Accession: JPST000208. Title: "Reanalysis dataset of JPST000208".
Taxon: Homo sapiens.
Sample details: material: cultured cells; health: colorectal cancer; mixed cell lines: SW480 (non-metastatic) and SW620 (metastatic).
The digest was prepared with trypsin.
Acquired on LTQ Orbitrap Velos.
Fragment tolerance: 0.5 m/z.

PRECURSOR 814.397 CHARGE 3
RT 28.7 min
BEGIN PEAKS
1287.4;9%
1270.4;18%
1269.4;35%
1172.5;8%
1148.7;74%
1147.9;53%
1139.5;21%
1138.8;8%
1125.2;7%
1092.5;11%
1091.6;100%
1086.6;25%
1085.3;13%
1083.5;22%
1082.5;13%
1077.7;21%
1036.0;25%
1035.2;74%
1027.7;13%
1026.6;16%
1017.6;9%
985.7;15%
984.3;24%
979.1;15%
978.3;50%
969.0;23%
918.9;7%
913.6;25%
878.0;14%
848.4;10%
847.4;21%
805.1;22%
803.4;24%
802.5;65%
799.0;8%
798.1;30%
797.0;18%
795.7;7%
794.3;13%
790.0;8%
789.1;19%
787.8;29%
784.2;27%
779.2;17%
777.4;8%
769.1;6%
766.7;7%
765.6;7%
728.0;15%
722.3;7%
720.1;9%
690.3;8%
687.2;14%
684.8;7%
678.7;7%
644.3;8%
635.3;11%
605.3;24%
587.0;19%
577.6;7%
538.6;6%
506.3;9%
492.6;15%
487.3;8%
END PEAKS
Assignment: LRHVVSC(+57.02)SSQDSTHC(+57.02)AENLLK - 99%
Formula: C99H165N33O35S2 | Theoretical neutral mass: 2440.1587 Da | Explained intensity: 51% | Bonds covered: 15 of 20 | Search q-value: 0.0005 | Order not fixed by the main ion series: L1-R2, H3-V4, S6-C7, S8-Q10
Peak annotations: y4 (487.3), b4 (506.3), y10(2+) (587.0), b5 (605.3), b11(2+) or y11-H2O(2+) (635.3), y11(2+) (644.3), b12(2+) (678.7), y6 (687.2), b18(3+) (690.3), y14(2+) (795.7), b14(2+) (798.1), y7 (847.4), y7 M+1 (848.4), b15(2+) (878.0), b16(2+) (913.6), y16(2+) (918.9), b17(2+) (978.3), y8 (984.3), b18(2+) (1035.2), b19-H2O(2+) (1082.5), y9 (1085.3), y19(2+) (1086.6), b19(2+) (1091.6), b20(2+) (1147.9), y10 (1172.5), b11 (1269.4), b11 M+1 (1270.4), y11 (1287.4)